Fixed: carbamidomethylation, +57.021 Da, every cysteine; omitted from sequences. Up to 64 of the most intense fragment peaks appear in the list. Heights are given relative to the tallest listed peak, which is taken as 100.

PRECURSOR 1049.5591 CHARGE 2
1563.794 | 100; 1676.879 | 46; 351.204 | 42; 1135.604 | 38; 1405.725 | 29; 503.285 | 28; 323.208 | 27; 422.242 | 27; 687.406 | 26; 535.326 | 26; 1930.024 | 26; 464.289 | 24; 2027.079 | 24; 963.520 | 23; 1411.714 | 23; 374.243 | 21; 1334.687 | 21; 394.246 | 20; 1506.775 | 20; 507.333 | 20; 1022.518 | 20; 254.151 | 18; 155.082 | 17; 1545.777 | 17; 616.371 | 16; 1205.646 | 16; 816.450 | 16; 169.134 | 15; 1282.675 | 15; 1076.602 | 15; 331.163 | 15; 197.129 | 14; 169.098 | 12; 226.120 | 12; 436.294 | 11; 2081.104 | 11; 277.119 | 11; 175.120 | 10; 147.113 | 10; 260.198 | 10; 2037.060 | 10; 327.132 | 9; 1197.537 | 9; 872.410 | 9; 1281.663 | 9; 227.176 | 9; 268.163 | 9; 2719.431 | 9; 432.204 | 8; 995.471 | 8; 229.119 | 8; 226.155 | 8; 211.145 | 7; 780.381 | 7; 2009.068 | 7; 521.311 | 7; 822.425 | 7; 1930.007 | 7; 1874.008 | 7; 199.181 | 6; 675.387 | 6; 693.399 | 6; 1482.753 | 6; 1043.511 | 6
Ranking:
#1 APGPVLGTAEELFEAIENLK - almost certain, 99%
Modified residues: none
Theoretical neutral mass: 2097.0994 Da
Backbone bonds with an ion: 18 of 19
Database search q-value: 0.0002
Protein: CDP-glycerol:poly(Glycerophosphate) glycerophosphotransferase (tagF1, A0ABY3Z5T2)
Protein positions: 897-916
Organism: Streptomyces rimosus
Neutral mass: 2097.104 Da
Annotation: 1563.79 (y14) | 1676.88 (y15) | 351.20 (int PGPV) | 1135.60 (b12) | 1405.73 (y12) | 503.29 (y4) | 422.24 (b5) | 687.41 (y6) | 535.33 (b6) | 1930.02 (y18) | 464.29 (int PGPVL) | 2027.08 (y19) | 963.52 (y8) | 1411.71 (b14) | 374.24 (y3) | 1334.69 (y11) | 394.25 (a5) | 1506.78 (y13) | 507.33 (a6) | 1022.52 (b11) | 254.15 (int GPV) | 155.08 (int PG) | 1545.78 (y14-H2O) | 616.37 (y5) | 1205.65 (y10) | 816.45 (y7) | 169.13 (int PV-CO) | 1282.68 (b13) | 1076.60 (y9) | 197.13 (int PV) | 169.10 (b2) | 226.12 (b3) | 277.12 (int FE) | 147.11 (y1) | 260.20 (y2) | 2009.07 (y19-H2O) | 521.31 (int PGPVLG) | 675.39 (b8-H2O) | 693.40 (b8) | 1482.75 (b15)

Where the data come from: Species: Streptomyces rimosus subsp. rimosus. The peptides result from digestion with trypsin. MS/MS acquired on Q Exactive HF. Processing: isotope clusters collapsed and converted to charge 1; other peaks left as measured.